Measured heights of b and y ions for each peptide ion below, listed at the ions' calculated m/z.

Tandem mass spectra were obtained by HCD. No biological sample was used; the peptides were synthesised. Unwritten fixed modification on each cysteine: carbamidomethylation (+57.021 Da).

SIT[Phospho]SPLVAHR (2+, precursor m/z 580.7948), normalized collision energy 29
175.119 (0.11) = y1; 201.123 (0.20) = b2; 312.178 (0.06) = y2; 346.714 (0.15) = y6^2+; 382.137 (0.07) = b3;
383.215 (0.25) = y3; 390.230 (0.05) = y7^2+; 482.283 (0.11) = y4; 595.367 (0.10) = y5; 692.420 (1.00) = y6;
779.452 (0.28) = y7; 960.466 (0.06) = y8

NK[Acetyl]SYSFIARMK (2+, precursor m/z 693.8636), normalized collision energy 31
147.113 (0.07) = y1; 285.156 (0.61) = b2; 505.292 (0.08) = y4; 618.376 (0.15) = y5; 636.842 (0.16) = y10^2+;
765.444 (0.11) = y6; 852.476 (0.34) = y7; 1015.539 (0.34) = y8; 1102.571 (1.00) = y9

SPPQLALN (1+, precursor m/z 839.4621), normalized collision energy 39
185.092 (1.00) = b2; 246.145 (0.15) = y2; 282.145 (0.34) = b3; 410.203 (0.74) = b4; 523.287 (0.73) = b5;
594.325 (0.88) = b6; 655.377 (0.17) = y6; 707.409 (0.28) = b7; 752.430 (0.44) = y7

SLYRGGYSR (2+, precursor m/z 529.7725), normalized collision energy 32
175.119 (0.50) = y1; 201.123 (0.35) = b2; 262.151 (0.05) = y2; 348.183 (0.06) = y6^2+; 364.187 (0.04) = b3;
425.214 (0.02) = y3; 429.714 (0.15) = y7^2+; 482.236 (0.10) = y4; 486.257 (0.05) = y8^2+; 520.288 (0.21) = b4;
539.257 (1.00) = y5; 577.309 (0.04) = b5; 634.331 (0.10) = b6; 695.358 (0.01) = y6; 797.394 (0.33) = b7;
858.422 (0.04) = y7; 884.426 (0.38) = b8

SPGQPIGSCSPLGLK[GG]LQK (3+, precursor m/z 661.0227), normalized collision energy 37
147.113 (0.26) = y1; 185.092 (0.34) = b2; 242.114 (0.16) = b3; 275.171 (0.20) = y2; 370.172 (0.70) = b4;
388.255 (0.34) = y3; 467.225 (0.07) = b5; 505.821 (0.14) = y8^2+; 580.309 (0.36) = b6; 630.393 (0.46) = y4;
637.330 (0.19) = b7; 724.362 (0.13) = b8; 743.477 (0.24) = y5; 800.499 (1.00) = y6; 884.393 (0.09) = b9;
913.583 (0.34) = y7; 971.425 (0.21) = b10; 1010.636 (0.62) = y8; 1097.668 (0.18) = y9; 1344.730 (0.07) = y11;
1401.752 (0.13) = y12

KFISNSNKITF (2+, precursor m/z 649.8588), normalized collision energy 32
166.086 (0.41) = y1; 267.134 (1.00) = y2; 276.171 (0.28) = b2; 380.218 (0.04) = y3; 389.255 (0.46) = b3;
460.253 (0.07) = b8^2+; 476.287 (0.11) = b4; 516.795 (0.35) = b9^2+; 567.319 (0.24) = b10^2+; 590.330 (0.09) = b5;
622.356 (0.04) = y5; 677.362 (0.11) = b6; 709.388 (0.06) = y6; 791.405 (0.37) = b7; 823.431 (0.07) = y7;
910.463 (0.24) = y8; 919.500 (0.65) = b8; 1023.547 (0.19) = y9; 1032.584 (0.26) = b9; 1170.615 (0.09) = y10

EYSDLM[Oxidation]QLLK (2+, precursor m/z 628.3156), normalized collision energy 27
147.113 (0.51) = y1; 260.197 (0.39) = y2; 293.113 (0.21) = b2; 373.281 (0.14) = y3; 380.145 (0.02) = b3;
381.233 (0.09) = y6^2+; 438.747 (0.03) = y7^2+; 482.263 (0.16) = y8^2+; 495.172 (0.02) = b4; 501.340 (0.26) = y4;
563.794 (0.06) = y9^2+; 648.375 (0.68) = y5; 755.292 (0.02) = b6; 761.459 (0.41) = y6; 876.486 (0.39) = y7;
883.350 (0.01) = b7; 963.518 (1.00) = y8; 996.434 (0.02) = b8; 1126.581 (0.02) = y9